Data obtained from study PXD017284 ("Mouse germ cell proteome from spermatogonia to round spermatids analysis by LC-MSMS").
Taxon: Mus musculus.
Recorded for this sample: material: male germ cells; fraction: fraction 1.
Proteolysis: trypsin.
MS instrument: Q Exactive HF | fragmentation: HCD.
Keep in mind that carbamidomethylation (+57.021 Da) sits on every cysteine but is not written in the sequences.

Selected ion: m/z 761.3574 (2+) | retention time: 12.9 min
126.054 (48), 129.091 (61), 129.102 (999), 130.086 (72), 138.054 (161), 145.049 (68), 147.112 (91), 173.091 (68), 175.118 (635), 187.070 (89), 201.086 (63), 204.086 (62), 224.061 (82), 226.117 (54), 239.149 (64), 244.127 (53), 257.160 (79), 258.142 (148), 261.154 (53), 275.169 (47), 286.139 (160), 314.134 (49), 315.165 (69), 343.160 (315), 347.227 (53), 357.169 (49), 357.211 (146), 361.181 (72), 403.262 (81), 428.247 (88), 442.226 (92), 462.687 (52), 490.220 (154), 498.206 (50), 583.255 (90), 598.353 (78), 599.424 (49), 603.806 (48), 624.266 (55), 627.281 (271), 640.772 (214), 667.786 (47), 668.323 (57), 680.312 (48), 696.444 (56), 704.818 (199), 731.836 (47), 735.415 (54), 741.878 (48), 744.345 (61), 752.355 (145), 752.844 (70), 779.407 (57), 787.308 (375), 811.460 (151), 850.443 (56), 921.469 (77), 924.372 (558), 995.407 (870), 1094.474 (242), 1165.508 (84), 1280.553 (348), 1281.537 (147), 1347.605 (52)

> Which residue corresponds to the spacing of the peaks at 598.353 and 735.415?
It works out to 137.062, which fits histidine (H) (residue mass 137.059).

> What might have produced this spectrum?
LKDAVAHCHEADR (prob. 99%)

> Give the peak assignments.
995.41	y8
175.12	y1
924.37	y7
787.31	y6
1280.55	y11
627.28	y5
1094.47	y9
640.77	y11++
704.82	y12++
286.14	int(DAV)
490.22	y4
357.21	b3
752.36	precursor-H2O++
583.26	y10++
187.07	int(DA)
428.25	b4
1165.51	y10
598.35	b6
361.18	y3
752.84	precursor-NH3++
315.17	int(KDA)
173.09	int(EA-CO)
201.09	int(EA)
735.42	b7
244.13	int(KD)
1347.61	b12
462.69	y7++
498.21	y8++

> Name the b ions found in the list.
b3, b4, b6, b7 and b12.

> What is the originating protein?
E3 SUMO-protein ligase RanBP2 (Ranbp2, Q9ERU9), residues 181 to 193.